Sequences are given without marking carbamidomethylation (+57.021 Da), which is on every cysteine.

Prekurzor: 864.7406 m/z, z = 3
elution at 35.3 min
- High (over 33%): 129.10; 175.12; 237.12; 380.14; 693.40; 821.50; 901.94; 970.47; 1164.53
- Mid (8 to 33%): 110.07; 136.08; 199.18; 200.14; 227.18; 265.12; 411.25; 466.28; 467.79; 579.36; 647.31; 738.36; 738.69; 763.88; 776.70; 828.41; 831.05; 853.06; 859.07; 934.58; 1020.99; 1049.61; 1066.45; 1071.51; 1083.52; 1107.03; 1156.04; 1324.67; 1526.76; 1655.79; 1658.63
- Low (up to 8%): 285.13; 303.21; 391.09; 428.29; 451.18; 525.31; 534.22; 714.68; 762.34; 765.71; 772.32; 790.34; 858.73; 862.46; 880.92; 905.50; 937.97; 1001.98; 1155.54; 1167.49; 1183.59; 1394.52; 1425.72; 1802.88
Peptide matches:
1. TYDATTHFETTCDDIKNIYKR 99%
PTMs: only the fixed ones
Chemical formula: C112H170N30O39S
Calculated monoisotopic mass: 2591.1962 Da
Mass error: +1.4 ppm
Explained intensity: 79%
Cleavages seen: 19 of 20
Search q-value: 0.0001
Protein's organism: Homo sapiens
Precursor neutral mass: 2591.200 Da
Residues the ladder does not order: C12-D13
Peak labels: 110.07 immonium H; 136.08 immonium Y; 175.12 y1+; 237.12 a2+; 265.12 b2+; 285.13 int(HF); 303.21 y2+; 380.14 b3+; 391.09 int(CDD); 411.25 y6++; 451.18 b4+; 466.28 y3+; 467.79 y7++; 525.31 y8++; 534.22 b5-H2O+; 579.36 y4+; 693.40 y5+; 738.36 y18+++; 738.69 y18+++ 13C; 762.34 a7+; 763.88 y12++; 772.32 b7-H2O+; 776.70 y19+++; 790.34 b7+; 821.50 y6+; 828.41 y13++; 831.05 y20+++; 858.73 precursor-H2O+++; 859.07 precursor-NH3+++; 901.94 y14++; 934.58 y7+; 970.47 y15++; 1020.99 y16++; 1049.61 y8+; 1066.45 b9+; 1071.51 y17++; 1107.03 y18++; 1155.54 y19-H2O++; 1156.04 y19-NH3++; 1167.49 b10+; 1324.67 y10+; 1425.72 y11+; 1526.76 y12+; 1655.79 y13+; 1658.63 b14+; 1802.88 y14+

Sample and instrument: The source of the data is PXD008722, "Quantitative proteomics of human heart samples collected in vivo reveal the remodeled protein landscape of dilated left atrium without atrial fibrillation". The origin of the sample is Homo sapiens. Proteins were digested with trypsin. Instrument: Q Exactive (fragmentation by HCD).